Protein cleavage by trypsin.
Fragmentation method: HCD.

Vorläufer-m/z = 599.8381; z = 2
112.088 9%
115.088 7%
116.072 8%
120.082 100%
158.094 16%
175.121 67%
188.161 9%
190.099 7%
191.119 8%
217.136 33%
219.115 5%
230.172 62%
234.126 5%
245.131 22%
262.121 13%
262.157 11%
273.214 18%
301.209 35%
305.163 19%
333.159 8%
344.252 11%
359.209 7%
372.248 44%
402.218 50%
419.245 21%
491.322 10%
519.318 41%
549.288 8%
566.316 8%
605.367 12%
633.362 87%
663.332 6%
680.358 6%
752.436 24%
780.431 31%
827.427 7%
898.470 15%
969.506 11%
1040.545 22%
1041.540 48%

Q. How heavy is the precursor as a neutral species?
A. The value is 1197.662 Da, the product of (m/z − 1.00728) and 2.

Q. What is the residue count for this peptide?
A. 8 amino acid residues.

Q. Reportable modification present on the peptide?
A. Yes, it bears a TMT 6/10/11-plex tag on the N-terminus.

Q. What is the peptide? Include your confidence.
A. (+229.16)-AAFNFPFR, confident, 99%

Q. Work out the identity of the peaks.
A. 112.088 immonium R-17, 120.082 immonium F, 158.094 y1-17, 175.121 y1, 191.119 internal AF-28, 217.136 internal FP-28, 219.115 internal AF, 230.172 intact tag, 234.126 internal FN-28, 245.131 internal FP, 262.121 internal FN, 273.214 a1, 301.209 b1, 305.163 y2-17, 333.159 internal AFN, 344.252 a2, 372.248 b2, 402.218 y3-17, 419.245 y3, 491.322 a3, 519.318 b3, 549.288 y4-17, 566.316 y4, 605.367 a4, 633.362 b4, 663.332 y5-17, 680.358 y5, 752.436 a5, 780.431 b5, 827.427 y6, 898.470 y7